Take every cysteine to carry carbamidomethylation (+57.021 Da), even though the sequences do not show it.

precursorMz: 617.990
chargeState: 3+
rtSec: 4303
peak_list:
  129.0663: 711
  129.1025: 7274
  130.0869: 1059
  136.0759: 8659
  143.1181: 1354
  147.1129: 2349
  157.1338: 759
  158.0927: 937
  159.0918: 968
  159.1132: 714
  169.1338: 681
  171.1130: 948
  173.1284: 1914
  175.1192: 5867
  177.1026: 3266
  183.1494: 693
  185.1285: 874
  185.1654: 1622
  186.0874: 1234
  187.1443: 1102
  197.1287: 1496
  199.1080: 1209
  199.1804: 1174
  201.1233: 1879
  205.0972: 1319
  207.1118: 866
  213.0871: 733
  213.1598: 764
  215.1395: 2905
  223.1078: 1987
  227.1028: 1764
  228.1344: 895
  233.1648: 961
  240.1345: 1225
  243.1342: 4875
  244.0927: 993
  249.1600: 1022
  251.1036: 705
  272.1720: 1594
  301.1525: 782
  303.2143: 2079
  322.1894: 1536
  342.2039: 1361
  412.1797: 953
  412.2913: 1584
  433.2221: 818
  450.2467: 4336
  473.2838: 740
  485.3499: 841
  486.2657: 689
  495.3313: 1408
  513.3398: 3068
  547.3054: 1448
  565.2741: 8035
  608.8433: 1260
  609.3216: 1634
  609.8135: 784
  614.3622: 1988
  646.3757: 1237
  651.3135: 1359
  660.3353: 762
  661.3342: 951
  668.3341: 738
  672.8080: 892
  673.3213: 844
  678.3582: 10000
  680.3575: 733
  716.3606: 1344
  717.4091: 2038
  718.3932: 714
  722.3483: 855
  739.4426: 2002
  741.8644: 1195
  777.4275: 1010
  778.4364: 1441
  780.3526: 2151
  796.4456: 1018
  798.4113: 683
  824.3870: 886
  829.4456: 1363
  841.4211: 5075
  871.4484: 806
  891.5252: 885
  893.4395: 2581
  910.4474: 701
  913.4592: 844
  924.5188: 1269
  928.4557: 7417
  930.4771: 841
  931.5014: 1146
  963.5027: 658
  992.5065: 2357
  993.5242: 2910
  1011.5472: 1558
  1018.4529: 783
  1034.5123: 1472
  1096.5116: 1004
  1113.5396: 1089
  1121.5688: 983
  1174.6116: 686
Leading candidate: K(me)LGVTPEGQSYLDQFR
Conf.: 0.75
Other candidates: none of these (confidence 0.25)
Measured neutral mass: 1850.948 Da
Peak identities: y1 175.1192, y2 322.1894, y3 450.2467, y4 565.2741, y5 678.3582, y6 841.4211, y7 928.4557, y9 1113.5396, b4 412.2913, b5 513.3398, b7 739.4426, b9 924.5188, b10 1011.5472, b11 1174.6116, y1-NH3 158.0927, y3-NH3 433.2221, y5-NH3 661.3342, y6-NH3 824.3870, y7-H2O 910.4474, y9-NH3 1096.5116, b5-H2O 495.3313, int(LG-CO) 143.1181, int(LG) 171.1130, int(VT-CO) 173.1284, int(GQ) 186.0874, int(TP) 199.1080, int(VT) 201.1233, int(SY-CO) 223.1078, int(PE) 227.1028, int(DQ) 244.0927, int(SY) 251.1036, immonium Y 136.0759

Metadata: Origin (species): Homo sapiens. Recorded for this sample: material: anti-Flag immunoprecipitate from whole-cell lysate; extract: Flag affinity pull-down, SDS-PAGE gel bands. Cleavage enzyme: trypsin. Note that the data were acquired on Q Exactive HF with HCD fragmentation.